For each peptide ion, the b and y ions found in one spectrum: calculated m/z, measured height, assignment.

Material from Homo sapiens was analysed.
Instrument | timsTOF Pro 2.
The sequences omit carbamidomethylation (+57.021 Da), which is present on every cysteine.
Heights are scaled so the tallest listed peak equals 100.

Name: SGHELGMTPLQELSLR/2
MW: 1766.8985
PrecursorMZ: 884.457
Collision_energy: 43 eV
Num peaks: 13
282.120 88 b3
375.235 11 y3
411.162 35 b4
488.319 46 y4
524.246 88 b5
581.268 28 b6
712.308 52 b7
813.356 38 b8
955.557 52 y8
1056.605 30 y9
1244.667 100 y11
1280.594 55 b12
1486.793 24 y13

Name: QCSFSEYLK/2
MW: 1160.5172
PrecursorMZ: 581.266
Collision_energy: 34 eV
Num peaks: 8
423.260 36 y3
552.303 41 y4
639.335 100 y5
739.272 39 b6
786.403 25 y6
873.435 69 y7
1015.419 20 b8
1033.466 42 y8

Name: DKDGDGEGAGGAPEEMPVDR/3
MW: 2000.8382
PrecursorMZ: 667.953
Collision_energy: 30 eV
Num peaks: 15
486.267 20 y4
486.726 83 y8++
531.205 20 b5
617.308 18 y5
693.276 21 b15++
746.350 100 y6
774.290 42 b8
845.327 29 b9
875.393 23 y7
902.349 28 b10
959.370 17 b11
972.445 21 y8
1030.407 25 b12
1228.563 24 y12
1385.545 13 b15

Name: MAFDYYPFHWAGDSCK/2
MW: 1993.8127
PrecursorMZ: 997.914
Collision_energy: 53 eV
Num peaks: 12
394.175 36 y3
465.180 54 b4
509.202 30 y4
566.224 53 y5
628.244 100 b5
637.261 36 y6
791.307 54 b6
823.340 57 y7
960.399 48 y8
1107.468 25 y9
1204.520 35 y10
1367.584 27 y11

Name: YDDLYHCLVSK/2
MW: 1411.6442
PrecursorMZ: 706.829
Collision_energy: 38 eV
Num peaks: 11
394.124 57 b3
507.209 100 b4
670.272 56 b5
743.387 67 y6
906.450 51 y7
967.361 68 b7
1019.534 93 y8
1080.446 62 b8
1134.561 58 y9
1179.514 40 b9
1249.588 91 y10

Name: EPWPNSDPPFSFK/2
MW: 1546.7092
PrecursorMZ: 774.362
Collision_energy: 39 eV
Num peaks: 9
227.103 19 b2
381.213 57 y3
528.282 45 y4
625.334 38 y5
722.387 100 y6
826.337 36 b7
924.446 38 y8
1038.489 32 y9
1135.542 24 y10